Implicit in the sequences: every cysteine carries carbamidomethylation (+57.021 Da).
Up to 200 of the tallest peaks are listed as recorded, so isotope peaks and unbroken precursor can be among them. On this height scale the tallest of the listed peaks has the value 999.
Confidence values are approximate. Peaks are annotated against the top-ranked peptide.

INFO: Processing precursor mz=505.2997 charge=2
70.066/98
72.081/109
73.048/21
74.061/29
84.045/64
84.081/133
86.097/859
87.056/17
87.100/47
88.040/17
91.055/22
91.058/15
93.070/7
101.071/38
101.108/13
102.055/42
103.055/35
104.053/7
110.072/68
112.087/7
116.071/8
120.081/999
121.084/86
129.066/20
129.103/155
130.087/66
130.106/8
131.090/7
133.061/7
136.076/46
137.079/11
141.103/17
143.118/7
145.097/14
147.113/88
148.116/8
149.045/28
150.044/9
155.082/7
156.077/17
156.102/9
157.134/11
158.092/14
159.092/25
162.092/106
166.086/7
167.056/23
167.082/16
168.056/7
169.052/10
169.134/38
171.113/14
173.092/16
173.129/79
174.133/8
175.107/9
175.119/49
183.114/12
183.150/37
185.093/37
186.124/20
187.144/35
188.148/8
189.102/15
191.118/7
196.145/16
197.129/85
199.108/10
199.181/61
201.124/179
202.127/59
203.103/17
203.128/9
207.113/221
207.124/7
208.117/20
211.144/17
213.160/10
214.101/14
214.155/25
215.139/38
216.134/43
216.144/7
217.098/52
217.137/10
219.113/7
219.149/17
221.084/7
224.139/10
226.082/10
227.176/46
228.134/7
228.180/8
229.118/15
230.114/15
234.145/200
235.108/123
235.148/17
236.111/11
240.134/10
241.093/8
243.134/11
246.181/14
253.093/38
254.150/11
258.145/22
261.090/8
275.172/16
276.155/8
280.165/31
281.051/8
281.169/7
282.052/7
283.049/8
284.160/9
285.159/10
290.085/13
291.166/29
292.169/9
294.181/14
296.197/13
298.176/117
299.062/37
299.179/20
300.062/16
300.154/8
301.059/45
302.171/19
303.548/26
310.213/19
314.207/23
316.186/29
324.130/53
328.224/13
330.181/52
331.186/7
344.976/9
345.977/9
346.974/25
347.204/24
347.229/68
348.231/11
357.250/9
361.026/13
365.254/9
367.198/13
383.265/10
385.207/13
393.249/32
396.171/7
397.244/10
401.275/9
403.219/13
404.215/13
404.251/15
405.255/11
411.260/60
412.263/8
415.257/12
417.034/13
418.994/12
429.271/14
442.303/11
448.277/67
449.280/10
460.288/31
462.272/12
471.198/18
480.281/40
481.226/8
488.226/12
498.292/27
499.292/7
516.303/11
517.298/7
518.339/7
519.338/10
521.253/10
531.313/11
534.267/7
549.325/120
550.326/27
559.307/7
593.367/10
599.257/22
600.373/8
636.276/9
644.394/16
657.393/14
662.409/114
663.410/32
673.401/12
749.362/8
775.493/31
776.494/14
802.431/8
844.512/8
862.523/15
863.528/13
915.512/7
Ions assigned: 74.061 [T immonium], 84.081 [K-NH3 immonium], 86.097 [L/I immonium], 87.100 [L/I immonium M+1], 101.108 [K immonium], 120.081 [F immonium], 121.084 [F immonium M+1], 129.103 [y1-H2O], 130.087 [y1-NH3], 130.106 [y1-H2O M+1], 131.090 [y1-NH3 M+1], 147.113 [y1], 148.116 [y1 M+1], 173.129 [int. SI-CO], 174.133 [int. SI-CO M+1], 175.107 [int. TT-CO], 183.114 [int. SI-H2O], 185.093 [int. TT-H2O], 187.144 [int. LT-CO], 188.148 [int. LT-CO M+1], 197.129 [int. LT-H2O], 199.181 [int. IL-CO], 201.124 [int. SI], 202.127 [int. SI M+1], 203.103 [int. TT], 203.128 [int. SI M+2], 207.113 [a2], 208.117 [a2 M+1], 215.139 [int. LT], 216.134 [y2-H2O], 216.144 [int. LT M+1], 217.098 [b2-H2O], 217.137 [y2-H2O M+1], 227.176 [int. IL], 228.180 [int. IL M+1], 234.145 [y2], 235.108 [b2], 235.148 [y2 M+1], 236.111 [b2 M+1], 284.160 [int. TIS-H2O], 296.197 [int. SIL-H2O], 298.176 [int. LTT-H2O], 299.179 [int. LTT-H2O M+1], 302.171 [int. TIS], 310.213 [int. ILT-H2O], 314.207 [int. SIL], 316.186 [int. LTT], 328.224 [int. ILT], 330.181 [b3-H2O], 331.186 [b3-H2O M+1], 347.229 [y3], 348.231 [y3 M+1], 403.219 [int. TTIS], 415.257 [int. SILT], 429.271 [int. ILTT], 448.277 [y4], 449.280 [y4 M+1], 531.313 [y5-H2O], 549.325 [y5], 550.326 [y5 M+1], 644.394 [y6-H2O], 662.409 [y6], 663.410 [y6 M+1], 775.493 [y7], 776.494 [y7 M+1], 844.512 [y8-H2O], 862.523 [y8], 863.528 [y8 M+1]
Peptide call: FSILTTISK - confident
Modified residues: none
Elemental formula: C47H80N10O14
Error: -0.7 ppm
Explained intensity: 66%
Cleavages seen: 8 of 8
Probably co-isolated: DHAFQIENVITAR, 3+, precursor 505.27. Ions: 175.119 [y1], 253.093 [b2], 324.130 [b3], 347.204 [y3], 460.288 [y4], 471.198 [b4], 599.257 [b5], 673.401 [y6]

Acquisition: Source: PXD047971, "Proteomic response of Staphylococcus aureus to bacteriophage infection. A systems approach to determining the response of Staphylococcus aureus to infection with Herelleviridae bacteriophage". Origin (species): Staphylococcus aureus. The study asks how a phage-resistant clinical Staphylococcus aureus strain of sequence type 239 responds to infection with a Herelleviridae phage. Exponential cultures were either infected with phage vB_SauM-515A1 at MOI 10 or left uninfected for 30 min, in three biological replicates, and analysed by proteomics alongside transcriptomics. Sample conditions: strain: SA191REV (sequence type 239); material: cells; medium: LB. The protein sample was treated with trypsin for digestion. Instrument of acquisition: Q Exactive HF.